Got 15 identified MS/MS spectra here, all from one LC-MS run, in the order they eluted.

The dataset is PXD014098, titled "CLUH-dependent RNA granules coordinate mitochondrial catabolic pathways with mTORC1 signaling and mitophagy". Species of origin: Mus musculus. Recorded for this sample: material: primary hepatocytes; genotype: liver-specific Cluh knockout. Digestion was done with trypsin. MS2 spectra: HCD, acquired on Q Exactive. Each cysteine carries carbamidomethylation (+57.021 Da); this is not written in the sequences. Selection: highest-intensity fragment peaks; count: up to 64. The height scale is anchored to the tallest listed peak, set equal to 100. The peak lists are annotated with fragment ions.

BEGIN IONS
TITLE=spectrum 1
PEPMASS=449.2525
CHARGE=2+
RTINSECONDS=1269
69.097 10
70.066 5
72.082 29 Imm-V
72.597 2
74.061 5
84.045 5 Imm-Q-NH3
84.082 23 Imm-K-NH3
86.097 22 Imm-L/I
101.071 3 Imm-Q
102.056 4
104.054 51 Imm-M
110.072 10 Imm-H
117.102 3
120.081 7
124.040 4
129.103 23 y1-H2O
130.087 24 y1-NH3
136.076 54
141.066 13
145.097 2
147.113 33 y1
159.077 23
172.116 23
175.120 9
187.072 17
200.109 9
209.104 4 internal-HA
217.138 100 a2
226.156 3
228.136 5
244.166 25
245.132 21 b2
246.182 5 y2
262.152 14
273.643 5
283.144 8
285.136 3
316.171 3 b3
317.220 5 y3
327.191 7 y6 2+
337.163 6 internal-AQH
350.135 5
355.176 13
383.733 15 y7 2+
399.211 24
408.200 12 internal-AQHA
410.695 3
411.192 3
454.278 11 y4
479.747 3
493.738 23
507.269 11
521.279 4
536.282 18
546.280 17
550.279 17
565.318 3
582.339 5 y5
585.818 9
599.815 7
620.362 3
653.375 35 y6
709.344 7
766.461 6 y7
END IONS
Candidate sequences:
- MLAQHAVK (prob. 99%)
Probable second peptide in the scan: GEYFHSR [z=2] - y1 175.120, b2 187.072, y2 262.152, b3 350.135, y3 399.211, y4 546.280, y5 709.344

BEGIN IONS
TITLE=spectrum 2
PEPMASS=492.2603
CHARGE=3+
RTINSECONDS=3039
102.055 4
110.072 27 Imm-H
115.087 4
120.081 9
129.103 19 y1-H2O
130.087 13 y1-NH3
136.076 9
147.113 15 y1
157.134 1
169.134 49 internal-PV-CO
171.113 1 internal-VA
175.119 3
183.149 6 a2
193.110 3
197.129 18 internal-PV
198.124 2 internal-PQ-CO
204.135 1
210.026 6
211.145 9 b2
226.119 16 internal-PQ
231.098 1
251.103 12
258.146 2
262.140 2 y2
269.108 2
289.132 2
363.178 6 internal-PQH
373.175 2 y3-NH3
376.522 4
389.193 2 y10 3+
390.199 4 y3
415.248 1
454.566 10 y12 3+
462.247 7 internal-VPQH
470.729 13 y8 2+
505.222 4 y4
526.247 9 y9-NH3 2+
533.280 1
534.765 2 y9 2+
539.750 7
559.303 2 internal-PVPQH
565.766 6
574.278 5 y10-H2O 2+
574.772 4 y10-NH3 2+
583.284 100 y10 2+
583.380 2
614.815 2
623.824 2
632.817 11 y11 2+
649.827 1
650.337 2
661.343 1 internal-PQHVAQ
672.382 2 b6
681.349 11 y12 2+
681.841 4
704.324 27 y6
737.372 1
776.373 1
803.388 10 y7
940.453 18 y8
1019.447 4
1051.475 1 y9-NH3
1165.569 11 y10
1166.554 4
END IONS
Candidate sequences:
- IPVPQHVAQDQDK (prob. 99%)

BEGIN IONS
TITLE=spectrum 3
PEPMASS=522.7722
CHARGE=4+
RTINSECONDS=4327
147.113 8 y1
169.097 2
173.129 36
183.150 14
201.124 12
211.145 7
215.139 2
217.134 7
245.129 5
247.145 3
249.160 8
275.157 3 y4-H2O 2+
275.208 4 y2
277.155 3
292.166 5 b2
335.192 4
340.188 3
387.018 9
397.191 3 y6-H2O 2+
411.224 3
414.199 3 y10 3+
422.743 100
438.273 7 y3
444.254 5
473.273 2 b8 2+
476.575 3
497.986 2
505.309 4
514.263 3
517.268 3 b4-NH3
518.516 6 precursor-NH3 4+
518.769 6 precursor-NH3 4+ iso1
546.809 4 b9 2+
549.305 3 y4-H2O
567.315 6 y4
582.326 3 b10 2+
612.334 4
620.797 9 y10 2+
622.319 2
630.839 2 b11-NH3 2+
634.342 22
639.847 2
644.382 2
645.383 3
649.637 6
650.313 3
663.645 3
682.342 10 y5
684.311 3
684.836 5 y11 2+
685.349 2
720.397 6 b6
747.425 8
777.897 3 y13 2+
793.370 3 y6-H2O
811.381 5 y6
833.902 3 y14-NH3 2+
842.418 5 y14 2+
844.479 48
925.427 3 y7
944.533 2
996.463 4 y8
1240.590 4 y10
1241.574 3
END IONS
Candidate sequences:
- KYLESVKPFANEDEYKK (prob. 99%)

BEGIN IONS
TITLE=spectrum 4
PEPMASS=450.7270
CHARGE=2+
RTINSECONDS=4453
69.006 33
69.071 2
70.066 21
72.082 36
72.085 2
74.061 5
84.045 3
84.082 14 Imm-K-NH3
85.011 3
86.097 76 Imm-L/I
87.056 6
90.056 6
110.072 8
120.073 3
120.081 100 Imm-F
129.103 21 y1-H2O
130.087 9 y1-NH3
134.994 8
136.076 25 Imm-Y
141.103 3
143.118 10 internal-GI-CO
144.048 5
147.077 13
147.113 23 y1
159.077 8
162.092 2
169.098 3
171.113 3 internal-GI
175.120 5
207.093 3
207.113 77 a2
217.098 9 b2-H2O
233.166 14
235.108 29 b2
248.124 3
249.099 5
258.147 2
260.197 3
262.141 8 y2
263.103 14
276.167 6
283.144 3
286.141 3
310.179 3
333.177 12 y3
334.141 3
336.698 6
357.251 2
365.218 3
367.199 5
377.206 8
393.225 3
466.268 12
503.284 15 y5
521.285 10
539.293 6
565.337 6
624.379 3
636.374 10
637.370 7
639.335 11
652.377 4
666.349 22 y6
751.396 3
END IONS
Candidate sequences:
- SFYGIADK (prob. 99%)
Probable second peptide in the scan: FDAVVGYK [z=2] - b2 263.103, y2 310.179, b3 334.141, y3 367.199, y4 466.268, y5 565.337, y6 636.374, y7 751.396

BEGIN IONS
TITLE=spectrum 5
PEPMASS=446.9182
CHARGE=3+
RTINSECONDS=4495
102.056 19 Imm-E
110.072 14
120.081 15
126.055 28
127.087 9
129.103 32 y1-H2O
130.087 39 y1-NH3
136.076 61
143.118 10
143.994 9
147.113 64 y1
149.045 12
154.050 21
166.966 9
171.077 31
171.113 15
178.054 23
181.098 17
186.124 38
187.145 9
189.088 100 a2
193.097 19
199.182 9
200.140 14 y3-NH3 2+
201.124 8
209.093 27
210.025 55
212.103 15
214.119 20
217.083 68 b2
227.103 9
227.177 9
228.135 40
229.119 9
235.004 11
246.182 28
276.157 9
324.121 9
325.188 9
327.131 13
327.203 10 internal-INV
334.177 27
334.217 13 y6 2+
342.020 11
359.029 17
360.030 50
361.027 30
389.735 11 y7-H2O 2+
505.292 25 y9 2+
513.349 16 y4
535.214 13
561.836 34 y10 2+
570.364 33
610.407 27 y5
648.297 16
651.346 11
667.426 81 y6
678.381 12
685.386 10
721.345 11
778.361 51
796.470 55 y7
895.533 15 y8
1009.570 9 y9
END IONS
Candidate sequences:
- SEINVEGPPRIK (prob. 99%)

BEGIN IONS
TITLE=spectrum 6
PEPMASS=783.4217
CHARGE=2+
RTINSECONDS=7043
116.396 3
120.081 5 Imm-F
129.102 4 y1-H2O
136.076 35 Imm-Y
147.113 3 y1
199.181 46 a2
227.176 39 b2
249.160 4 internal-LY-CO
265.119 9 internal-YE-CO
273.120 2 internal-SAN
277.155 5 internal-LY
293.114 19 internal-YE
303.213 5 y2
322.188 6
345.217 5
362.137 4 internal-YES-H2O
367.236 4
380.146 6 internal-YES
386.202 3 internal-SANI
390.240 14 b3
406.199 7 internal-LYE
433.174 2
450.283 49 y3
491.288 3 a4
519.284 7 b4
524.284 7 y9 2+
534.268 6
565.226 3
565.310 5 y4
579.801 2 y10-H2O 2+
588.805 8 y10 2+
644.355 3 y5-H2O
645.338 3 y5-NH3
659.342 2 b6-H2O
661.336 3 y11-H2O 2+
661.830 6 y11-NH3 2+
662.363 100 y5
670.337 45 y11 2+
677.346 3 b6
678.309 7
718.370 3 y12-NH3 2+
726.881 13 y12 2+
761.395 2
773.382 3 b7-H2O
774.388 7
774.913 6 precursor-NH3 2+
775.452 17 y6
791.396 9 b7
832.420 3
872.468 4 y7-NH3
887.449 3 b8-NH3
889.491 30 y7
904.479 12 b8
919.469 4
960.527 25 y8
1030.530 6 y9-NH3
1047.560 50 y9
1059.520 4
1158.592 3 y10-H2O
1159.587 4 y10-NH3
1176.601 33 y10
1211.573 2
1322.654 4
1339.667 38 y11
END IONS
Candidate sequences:
- LLYESANIPDFRK (prob. 99%)

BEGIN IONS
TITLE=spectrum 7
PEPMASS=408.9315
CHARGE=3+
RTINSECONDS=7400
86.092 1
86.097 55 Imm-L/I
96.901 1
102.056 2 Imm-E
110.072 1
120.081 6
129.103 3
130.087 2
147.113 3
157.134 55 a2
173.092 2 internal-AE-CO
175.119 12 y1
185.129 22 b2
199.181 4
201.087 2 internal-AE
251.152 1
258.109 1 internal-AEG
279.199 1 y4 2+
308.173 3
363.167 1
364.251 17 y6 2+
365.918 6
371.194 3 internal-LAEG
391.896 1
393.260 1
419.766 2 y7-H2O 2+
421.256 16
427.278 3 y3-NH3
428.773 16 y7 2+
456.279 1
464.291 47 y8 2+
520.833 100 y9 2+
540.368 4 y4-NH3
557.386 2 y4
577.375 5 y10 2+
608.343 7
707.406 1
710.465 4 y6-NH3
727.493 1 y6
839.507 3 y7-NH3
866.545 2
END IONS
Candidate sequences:
- ALLAEGIILRR (prob. 99%)
Probable second peptide in the scan: HLGLPVFNTVK [z=3] - y1 147.113, b2 251.152, b3 308.173, b4 421.256, y5 608.343, y6 707.406

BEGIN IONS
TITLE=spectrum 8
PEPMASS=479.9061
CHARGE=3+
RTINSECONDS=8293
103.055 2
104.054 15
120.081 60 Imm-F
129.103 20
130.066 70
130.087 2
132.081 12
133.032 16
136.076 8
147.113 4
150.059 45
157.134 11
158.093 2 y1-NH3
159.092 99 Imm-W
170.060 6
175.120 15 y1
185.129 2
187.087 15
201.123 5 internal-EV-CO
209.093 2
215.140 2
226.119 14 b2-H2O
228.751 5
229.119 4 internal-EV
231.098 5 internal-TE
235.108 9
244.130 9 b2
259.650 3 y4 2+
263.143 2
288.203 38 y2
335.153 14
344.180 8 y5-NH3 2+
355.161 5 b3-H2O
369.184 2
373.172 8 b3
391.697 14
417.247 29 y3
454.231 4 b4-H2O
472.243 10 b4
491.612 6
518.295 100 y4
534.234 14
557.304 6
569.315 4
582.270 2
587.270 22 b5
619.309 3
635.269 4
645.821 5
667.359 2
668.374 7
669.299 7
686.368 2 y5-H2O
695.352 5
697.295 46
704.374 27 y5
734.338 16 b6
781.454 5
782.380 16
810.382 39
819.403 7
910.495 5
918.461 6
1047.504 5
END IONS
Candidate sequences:
- DKEVDFWTELR (prob. 99%)

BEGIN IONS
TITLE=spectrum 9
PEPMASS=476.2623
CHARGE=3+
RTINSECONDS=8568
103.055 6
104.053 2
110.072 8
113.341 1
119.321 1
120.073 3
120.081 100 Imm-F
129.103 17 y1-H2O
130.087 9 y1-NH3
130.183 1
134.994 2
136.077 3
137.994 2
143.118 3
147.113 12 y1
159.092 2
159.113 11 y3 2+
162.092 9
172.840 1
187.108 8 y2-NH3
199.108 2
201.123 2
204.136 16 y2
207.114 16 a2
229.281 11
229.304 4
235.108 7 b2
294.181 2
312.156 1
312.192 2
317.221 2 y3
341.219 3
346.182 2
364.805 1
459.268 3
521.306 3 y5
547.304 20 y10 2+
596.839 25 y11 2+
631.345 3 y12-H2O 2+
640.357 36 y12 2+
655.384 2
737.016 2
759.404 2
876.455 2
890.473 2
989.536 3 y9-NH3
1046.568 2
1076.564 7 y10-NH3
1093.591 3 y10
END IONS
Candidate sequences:
- FSVSTLRDFGLGK (prob. 99%)

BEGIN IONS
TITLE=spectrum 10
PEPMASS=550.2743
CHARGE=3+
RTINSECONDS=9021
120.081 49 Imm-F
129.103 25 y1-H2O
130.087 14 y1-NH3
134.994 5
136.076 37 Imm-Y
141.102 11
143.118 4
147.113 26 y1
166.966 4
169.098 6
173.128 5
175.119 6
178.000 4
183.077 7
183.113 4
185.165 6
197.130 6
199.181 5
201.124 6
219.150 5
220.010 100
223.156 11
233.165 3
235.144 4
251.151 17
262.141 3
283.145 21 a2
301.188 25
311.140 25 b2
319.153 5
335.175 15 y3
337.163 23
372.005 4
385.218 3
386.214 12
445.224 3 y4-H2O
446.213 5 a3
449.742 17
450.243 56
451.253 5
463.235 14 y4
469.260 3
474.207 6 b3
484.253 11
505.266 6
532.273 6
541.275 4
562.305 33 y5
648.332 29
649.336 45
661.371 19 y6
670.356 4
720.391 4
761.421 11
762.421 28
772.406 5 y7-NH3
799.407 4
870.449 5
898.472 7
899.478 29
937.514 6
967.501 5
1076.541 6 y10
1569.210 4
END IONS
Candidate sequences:
- YFYVSAEQVVQGMK (prob. 99%)

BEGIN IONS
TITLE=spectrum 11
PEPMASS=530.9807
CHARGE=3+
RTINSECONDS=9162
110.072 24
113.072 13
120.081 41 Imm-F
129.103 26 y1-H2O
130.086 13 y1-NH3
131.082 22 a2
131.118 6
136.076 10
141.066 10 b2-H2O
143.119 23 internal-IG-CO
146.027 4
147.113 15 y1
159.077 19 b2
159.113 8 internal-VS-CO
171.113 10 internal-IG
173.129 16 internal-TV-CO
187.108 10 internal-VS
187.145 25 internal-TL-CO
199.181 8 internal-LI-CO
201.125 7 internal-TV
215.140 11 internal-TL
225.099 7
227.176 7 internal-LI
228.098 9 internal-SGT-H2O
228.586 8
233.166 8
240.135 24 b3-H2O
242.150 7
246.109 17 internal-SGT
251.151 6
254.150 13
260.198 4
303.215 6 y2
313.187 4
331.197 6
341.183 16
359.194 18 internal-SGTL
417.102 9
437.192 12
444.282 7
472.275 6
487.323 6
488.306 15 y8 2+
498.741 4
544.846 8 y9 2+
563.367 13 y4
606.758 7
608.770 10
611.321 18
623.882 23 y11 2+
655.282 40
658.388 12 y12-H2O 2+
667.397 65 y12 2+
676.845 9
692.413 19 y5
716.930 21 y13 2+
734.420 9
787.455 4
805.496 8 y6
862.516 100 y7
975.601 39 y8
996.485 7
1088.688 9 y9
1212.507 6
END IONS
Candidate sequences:
- GTVSGTLIGLEFIRK (prob. 99%)

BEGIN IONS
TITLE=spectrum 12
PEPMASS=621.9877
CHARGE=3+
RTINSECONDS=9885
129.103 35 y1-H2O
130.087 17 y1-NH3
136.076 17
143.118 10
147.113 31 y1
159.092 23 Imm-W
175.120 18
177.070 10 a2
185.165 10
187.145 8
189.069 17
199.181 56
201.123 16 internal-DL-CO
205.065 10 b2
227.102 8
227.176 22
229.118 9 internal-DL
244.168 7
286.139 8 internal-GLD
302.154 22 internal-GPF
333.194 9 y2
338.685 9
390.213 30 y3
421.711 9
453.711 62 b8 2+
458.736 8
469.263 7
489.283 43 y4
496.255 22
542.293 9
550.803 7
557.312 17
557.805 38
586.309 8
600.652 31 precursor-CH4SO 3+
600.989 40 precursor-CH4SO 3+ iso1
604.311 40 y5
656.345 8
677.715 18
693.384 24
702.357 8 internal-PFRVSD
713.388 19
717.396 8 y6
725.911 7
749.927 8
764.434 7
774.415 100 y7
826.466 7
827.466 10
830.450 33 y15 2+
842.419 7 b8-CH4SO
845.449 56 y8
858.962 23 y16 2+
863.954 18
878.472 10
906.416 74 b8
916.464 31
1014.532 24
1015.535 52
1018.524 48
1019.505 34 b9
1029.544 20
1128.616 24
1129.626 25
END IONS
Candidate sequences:
- M(+15.99)GPFRVSDLAGLDVGWK (prob. 99%)

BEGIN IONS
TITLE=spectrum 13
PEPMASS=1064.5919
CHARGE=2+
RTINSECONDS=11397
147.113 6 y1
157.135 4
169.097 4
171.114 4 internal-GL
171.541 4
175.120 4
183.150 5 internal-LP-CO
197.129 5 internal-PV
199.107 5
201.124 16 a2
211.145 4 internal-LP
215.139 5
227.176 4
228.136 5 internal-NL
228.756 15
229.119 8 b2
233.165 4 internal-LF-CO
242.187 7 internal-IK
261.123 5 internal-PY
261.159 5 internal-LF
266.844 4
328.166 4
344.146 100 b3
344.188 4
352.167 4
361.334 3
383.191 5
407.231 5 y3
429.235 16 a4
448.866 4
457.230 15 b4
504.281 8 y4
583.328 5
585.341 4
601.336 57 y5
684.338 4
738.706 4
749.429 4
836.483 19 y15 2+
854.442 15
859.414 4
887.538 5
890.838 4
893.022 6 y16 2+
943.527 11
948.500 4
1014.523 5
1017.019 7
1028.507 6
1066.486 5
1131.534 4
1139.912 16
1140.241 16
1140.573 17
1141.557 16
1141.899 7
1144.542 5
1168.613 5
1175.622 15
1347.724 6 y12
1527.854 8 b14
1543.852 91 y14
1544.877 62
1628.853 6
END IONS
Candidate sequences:
- DLDIKPVTTGLFNLPPPYK (prob. 99%)

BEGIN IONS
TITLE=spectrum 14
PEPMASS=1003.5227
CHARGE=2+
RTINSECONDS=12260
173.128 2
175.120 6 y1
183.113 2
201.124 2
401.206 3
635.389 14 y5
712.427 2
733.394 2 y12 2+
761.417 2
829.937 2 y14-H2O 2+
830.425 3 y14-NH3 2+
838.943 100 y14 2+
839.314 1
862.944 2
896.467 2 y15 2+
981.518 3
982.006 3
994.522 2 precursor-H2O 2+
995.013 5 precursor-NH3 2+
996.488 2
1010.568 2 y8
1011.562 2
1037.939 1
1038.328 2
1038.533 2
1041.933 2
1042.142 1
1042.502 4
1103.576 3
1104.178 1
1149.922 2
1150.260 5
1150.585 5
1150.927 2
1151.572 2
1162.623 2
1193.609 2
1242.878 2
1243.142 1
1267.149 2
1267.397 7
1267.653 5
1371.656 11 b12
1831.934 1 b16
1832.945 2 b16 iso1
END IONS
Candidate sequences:
- TLDPNSPRDFIDSFLIR (prob. 90%)

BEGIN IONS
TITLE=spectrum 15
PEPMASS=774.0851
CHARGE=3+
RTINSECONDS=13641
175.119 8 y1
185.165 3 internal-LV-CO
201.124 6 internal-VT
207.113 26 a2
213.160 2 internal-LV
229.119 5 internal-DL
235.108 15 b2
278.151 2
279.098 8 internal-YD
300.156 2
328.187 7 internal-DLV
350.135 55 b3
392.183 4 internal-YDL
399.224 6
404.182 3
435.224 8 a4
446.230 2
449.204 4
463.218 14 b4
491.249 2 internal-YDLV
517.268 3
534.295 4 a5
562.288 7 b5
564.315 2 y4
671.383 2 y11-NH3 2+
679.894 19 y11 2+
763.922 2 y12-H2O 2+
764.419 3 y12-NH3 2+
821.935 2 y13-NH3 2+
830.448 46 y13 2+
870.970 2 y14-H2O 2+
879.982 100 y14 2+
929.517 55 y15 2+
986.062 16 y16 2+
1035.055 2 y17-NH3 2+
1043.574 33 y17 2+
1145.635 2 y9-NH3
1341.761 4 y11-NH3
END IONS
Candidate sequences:
- AYDLVVDWPVTLVREFIER (prob. 90%)